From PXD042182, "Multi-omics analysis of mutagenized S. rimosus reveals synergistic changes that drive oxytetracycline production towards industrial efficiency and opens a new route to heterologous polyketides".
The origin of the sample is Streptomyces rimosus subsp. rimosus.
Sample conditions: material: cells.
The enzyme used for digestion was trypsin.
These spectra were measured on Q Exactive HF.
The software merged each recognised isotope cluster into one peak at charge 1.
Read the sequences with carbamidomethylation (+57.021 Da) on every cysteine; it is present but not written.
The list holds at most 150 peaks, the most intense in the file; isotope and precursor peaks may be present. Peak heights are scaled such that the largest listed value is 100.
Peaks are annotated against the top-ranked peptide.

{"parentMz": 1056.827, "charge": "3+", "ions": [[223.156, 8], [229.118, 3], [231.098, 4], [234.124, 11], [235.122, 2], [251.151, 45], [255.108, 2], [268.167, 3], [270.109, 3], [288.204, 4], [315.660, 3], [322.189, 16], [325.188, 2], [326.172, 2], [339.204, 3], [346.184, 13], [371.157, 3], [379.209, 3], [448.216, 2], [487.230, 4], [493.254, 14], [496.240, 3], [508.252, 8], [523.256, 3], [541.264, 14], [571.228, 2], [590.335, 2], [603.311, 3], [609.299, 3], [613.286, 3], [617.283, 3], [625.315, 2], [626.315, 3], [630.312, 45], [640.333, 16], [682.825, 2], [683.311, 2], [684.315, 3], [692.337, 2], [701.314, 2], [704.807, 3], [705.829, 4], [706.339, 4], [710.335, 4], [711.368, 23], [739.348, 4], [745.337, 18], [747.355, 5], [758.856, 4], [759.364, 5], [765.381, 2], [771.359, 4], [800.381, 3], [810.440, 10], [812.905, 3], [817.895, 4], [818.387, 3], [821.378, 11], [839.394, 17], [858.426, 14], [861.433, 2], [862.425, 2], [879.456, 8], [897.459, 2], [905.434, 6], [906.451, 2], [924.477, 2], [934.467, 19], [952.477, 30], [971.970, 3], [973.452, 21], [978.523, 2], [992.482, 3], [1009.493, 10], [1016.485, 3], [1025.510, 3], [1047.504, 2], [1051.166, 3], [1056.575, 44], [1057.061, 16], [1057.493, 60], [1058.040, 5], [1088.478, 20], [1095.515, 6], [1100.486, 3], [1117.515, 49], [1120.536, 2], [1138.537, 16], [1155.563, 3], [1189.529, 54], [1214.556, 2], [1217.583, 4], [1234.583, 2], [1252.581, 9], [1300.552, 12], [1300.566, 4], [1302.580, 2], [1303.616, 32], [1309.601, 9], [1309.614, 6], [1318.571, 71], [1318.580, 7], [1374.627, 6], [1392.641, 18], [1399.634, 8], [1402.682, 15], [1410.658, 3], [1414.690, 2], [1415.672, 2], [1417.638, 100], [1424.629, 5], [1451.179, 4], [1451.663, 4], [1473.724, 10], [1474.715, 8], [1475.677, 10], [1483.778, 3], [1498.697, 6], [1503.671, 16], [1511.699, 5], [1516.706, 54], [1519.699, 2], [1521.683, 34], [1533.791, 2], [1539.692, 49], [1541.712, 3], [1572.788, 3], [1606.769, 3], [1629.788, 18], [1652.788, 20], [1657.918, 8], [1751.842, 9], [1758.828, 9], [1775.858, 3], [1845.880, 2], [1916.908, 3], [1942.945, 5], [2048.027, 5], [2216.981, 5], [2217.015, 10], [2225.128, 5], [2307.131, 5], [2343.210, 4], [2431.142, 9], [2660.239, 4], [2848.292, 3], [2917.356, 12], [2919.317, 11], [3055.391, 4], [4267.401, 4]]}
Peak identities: y12 = 1417.638, y11 = 1318.571, y13 = 1516.706, y10 = 1189.529, b15 = 1539.692, b2 = 251.151, y5 = 630.312, b15-H2O = 1521.683, b9 = 952.477, y8 = 973.452, y9 = 1088.478, b16 = 1652.788, b9-H2O = 934.467, b14-H2O = 1392.641, y6 = 745.337, y14 = 1629.788, b8 = 839.394, b3 = 322.189, b11 = 1138.537, y7 = 858.426, y4 = 493.254, y3 = 346.184, y11-H2O = 1300.552, b8-H2O = 821.378, y20 = 2217.015, b10 = 1009.493, b17 = 1751.842, y22 = 2431.142, y15 = 1758.828, b12 = 1252.581, b13 = 1309.601, y12-H2O = 1399.634, a2 = 223.156, b5 = 508.252, y13-H2O = 1498.697, y13++ M+1 = 759.364, a15 = 1511.699, int(ET) = 231.098, b16-H2O++ = 817.895, y13++ = 758.856, y8++ = 487.230, y28 = 3055.391, b14++ = 705.829, precursor-NH3+++ = 1051.166, b6 = 609.299, b14 = 1410.658, b4 = 379.209, y5++ = 315.660, y5-NH3 = 613.286, b10-H2O++ = 496.240, y20-NH3++ = 1100.486, y17 = 1916.908, int(VE) = 229.118, a9 = 924.477, y28-NH3++ = 1519.699, b12-H2O = 1234.583, b11-H2O = 1120.536
Likeliest peptide: LHAGETETIGENGTEIVVETDDIDHFGNR
Confidence: 0.99
Other possibilities: none
Modified residues: none | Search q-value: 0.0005 | Protein's organism: Streptomyces rimosus | Neutral mass: 3167.459 Da | Order taken from the database: G27-R29